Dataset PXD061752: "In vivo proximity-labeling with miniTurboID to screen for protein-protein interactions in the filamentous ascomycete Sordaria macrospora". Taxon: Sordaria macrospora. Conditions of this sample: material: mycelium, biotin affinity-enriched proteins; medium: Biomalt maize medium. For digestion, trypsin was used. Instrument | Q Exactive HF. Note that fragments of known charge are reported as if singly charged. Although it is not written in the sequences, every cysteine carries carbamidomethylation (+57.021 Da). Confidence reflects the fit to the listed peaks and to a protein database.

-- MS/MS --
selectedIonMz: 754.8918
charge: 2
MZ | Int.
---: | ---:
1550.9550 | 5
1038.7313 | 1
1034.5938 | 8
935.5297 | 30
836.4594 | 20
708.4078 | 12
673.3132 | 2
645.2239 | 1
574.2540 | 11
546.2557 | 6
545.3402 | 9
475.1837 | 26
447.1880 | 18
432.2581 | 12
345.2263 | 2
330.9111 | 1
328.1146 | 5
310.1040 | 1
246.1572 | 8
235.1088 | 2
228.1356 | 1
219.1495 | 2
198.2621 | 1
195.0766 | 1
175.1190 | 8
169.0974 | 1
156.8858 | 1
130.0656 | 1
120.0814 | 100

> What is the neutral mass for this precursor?
1507.769 Da, calculated as (m/z − 1.00728) × 2.

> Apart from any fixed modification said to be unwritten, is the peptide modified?
Yes. Modification entry: cyclisation to pyroglutamate on the N-terminus.

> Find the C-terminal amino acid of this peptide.
Residue: arginine (R).

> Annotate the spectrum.
120.0814 (imm(F)), 175.1190 (y1), 195.0766 (b2-H2O), 228.1356 (VQ internal), 246.1572 (y2), 310.1040 (b3-H2O), 328.1146 (b3), 345.2263 (y3), 432.2581 (y4), 447.1880 (a4), 475.1837 (b4), 545.3402 (y5), 546.2557 (a5), 574.2540 (b5), 673.3132 (b6), 708.4078 (y6), 836.4594 (y7), 935.5297 (y8), 1034.5938 (y9)

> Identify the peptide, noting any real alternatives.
{"(-17.03)-QTDFVVQYLSVAR": "secure, 99%"}

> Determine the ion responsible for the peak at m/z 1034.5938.
m/z 1034.5938 is labelled y9, which refers to the last 9 residues (VVQYLSVAR), charge 1+.

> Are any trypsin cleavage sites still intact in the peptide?
The peptide contains none.

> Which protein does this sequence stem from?
ENTH domain-containing protein (SMACR_05777, A0A8S8ZIV0), residues 220 to 232.

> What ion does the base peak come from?
m/z 120.0814, ion imm(F), the immonium ion of phenylalanine.